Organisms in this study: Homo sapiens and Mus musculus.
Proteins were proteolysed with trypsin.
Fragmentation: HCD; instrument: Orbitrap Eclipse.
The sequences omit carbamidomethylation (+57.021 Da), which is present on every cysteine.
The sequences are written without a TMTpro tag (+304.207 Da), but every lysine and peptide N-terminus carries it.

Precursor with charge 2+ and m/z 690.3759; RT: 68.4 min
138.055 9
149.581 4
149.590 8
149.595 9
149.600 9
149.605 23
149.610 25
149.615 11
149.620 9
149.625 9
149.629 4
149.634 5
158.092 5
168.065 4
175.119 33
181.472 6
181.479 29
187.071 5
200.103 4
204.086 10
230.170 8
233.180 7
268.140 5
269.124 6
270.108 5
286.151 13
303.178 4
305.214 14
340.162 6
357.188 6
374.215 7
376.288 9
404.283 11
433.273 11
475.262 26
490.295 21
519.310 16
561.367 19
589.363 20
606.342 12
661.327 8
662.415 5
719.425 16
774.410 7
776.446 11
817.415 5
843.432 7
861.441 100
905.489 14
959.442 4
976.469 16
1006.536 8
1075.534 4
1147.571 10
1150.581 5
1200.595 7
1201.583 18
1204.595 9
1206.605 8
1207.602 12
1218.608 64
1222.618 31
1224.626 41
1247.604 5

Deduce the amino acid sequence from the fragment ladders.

A precursor at m/z 690.3759 with charge 2+ means a neutral mass of 1378.737 Da.

Starting from water plus a proton (19.018), the y series reads from the C-terminus:
y1 175.119: +156.101 = R
y2 303.178: +128.059 = Q
y3 374.215: +71.037 = A
y4 475.262: +101.047 = T
y? 661.327: +186.065 = maybe W, or A + D, or E + G; order not shown
y? 774.410: +113.083 = L/I
y? 861.441: +87.031 = S
y? 976.469: +115.028 = perhaps D
Interval from the last y ion to the full peptide (MH+): 403.28 = V with the terminal +304.21

b ions, from the N-terminus, starting at a proton (1.007):
b1 404.283: +403.276 = V with the terminal +304.21
b2 519.310: +115.027 = perhaps D
b3 606.342: +87.032 = S
b4 719.425: +113.083 = L/I
b5 776.446: +57.021 = G
b6 905.489: +129.043 = E
b7 1006.536: +101.047 = T
Whole peptide (MH+, less water) minus the last b ion: 355.20 = residues not identified by this step

Putting the steps together: V[115.027 Da]SLGETAQR. This is not a full sequence. L is written for L/I.

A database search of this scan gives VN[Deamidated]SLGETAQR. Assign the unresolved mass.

- N[Deamidated]: calculated 115.027, observed 115.027
The whole peptide comes to 1378.738 Da, against 1378.737 measured.

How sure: 0.99
Peak annotations: 861.44 is y8+, 175.12 is y1+, 475.26 is y4+, 519.31 is b2+, 719.43 is b4+, 976.47 is y9+, 905.49 is b6+, 305.21 is intact tag, 286.15 is y2-NH3+, 606.34 is b3+, 776.45 is b5+, 404.28 is b1+, 376.29 is a1+, 661.33 is y6+, 1006.54 is b7+, 374.22 is y3+, 843.43 is y8-H2O+, 774.41 is y7+, 357.19 is y3-NH3+, 158.09 is y1-NH3+, 303.18 is y2+, 959.44 is y9-NH3+